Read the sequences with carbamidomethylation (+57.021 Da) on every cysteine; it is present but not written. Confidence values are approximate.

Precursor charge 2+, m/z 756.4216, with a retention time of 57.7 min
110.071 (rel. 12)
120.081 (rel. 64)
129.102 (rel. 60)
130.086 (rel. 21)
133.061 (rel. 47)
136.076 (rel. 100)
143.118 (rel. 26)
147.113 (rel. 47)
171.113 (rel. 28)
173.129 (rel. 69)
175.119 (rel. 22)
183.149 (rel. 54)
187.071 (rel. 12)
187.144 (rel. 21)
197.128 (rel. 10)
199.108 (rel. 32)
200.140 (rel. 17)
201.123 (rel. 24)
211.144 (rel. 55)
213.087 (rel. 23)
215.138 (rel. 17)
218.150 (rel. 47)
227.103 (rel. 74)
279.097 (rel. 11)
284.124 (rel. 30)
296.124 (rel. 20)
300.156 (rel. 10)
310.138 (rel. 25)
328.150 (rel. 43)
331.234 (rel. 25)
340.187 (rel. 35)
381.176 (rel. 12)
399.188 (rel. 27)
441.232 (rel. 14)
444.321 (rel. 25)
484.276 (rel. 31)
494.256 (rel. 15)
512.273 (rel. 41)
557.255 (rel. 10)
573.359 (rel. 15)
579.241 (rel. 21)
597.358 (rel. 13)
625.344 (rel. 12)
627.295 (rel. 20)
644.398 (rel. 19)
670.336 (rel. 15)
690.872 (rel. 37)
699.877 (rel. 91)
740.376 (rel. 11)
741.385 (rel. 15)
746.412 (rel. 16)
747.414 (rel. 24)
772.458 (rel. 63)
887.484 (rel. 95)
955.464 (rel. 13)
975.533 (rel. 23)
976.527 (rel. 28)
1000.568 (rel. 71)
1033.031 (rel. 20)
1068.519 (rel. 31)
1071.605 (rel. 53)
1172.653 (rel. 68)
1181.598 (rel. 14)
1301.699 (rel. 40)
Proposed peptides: {"LPETALDGAAELLAK": "almost certain"}
PTMs: none
Elemental formula: C67H114N16O23
Monoisotopic mass: 1510.8243 Da
Explained intensity: 66%
Bond coverage: 13 of 14
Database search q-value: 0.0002
Source protein: Succinate--CoA ligase [ADP-forming] subunit beta (sucC, Q0RRK0)
Position in protein: 178-192
Organism: Frankia alni
Marked peaks: {"147.113": "y1", "218.150": "y2", "331.234": "y3", "444.321": "y4", "573.359": "y5", "644.398": "y6", "772.458": "y8", "887.484": "y9", "1000.568": "y10", "1071.605": "y11", "1172.653": "y12", "1301.699": "y13", "699.877": "y14++", "211.144": "b2", "340.187": "b3", "441.232": "b4", "512.273": "b5", "740.376": "b7", "1068.519": "b11", "1181.598": "b12", "129.102": "y1-H2O", "130.086": "y1-NH3", "200.140": "y2-H2O", "201.123": "y2-NH3", "690.872": "y14-H2O++", "494.256": "b5-H2O", "183.149": "a2", "484.276": "a5", "747.414": "prec-H2O++", "199.108": "int. PE-CO", "227.103": "int. PE", "300.156": "int. ALD", "310.138": "int. PET-H2O", "328.150": "int. PET", "399.188": "int. PETA", "627.295": "int. PETALD"}

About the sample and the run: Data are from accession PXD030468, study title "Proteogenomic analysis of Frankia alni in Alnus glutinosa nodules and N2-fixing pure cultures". The sample originates from Frankia alni. Conditions of this sample: strain: ACN14a. Protease used: trypsin. Data acquired on Q Exactive HF.